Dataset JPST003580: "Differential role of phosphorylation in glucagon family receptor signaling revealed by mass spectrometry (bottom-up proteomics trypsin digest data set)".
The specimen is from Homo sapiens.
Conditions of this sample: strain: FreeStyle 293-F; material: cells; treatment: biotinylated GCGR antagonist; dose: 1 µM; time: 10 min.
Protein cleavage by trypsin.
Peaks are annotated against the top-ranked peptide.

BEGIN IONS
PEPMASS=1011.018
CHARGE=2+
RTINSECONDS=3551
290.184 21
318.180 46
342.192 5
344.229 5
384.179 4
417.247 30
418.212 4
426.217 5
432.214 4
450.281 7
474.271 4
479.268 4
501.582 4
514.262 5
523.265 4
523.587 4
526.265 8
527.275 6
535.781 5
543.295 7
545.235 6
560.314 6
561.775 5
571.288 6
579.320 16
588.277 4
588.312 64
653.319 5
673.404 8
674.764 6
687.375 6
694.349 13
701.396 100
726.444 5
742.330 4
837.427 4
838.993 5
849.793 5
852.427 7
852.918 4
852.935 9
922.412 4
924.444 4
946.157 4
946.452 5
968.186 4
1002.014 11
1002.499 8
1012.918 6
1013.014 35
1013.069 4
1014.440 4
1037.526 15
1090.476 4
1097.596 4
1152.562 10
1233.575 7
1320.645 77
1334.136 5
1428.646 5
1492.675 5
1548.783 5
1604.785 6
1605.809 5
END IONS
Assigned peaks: {"a2": 290.184, "b2": 318.180, "b3": 417.247, "y3": 450.281, "b4": 474.271, "a5": 560.314, "b5-17": 571.288, "y4": 579.320, "b5": 588.312, "a6": 673.404, "y5": 694.349, "b6": 701.396, "y15^2": 852.427, "y15^2 13C": 852.935, "y7": 924.444, "precursor-18^2": 1002.014, "precursor-17^2": 1002.499, "y8": 1037.526, "b10": 1097.596, "y9": 1152.562, "y11": 1320.645, "y14": 1604.785}
Possible sequences:
- (cam)-LFVGNLPADITEDEFKR (confidence 75%)
Neutral mass: 2020.021 Da